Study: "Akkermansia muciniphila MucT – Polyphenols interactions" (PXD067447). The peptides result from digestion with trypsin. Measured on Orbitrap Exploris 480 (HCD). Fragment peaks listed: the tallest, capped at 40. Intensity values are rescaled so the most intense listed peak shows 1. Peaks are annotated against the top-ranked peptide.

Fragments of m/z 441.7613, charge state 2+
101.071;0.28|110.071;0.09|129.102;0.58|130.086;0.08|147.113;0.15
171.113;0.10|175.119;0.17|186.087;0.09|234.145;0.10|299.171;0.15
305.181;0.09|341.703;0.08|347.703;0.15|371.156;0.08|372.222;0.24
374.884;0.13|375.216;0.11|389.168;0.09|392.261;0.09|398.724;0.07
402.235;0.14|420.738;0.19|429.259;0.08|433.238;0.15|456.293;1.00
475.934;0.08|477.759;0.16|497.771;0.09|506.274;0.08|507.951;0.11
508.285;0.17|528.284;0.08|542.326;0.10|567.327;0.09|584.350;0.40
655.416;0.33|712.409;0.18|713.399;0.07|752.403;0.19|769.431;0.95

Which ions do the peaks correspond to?
175.119 (y1+ +R); 456.293 (y4+ +PLA); 584.350 (y5+ +Q); 712.409 (y6+ +Q); 769.431 (y7+ +G); 171.113 (b2+ +IG); 299.171 (b3+ +Q); 567.327 (y5-NH3+); 752.403 (y7-NH3+); 506.274 (b5-H2O+); 186.087 (internal GQ); 101.071 (immonium Q)

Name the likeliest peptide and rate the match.
1) IGQQPLAR, 99%

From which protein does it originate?
RNA helicase (Amuc_0808, B2UQA6), residues 1156 to 1163.

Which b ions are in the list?
b2 and b3.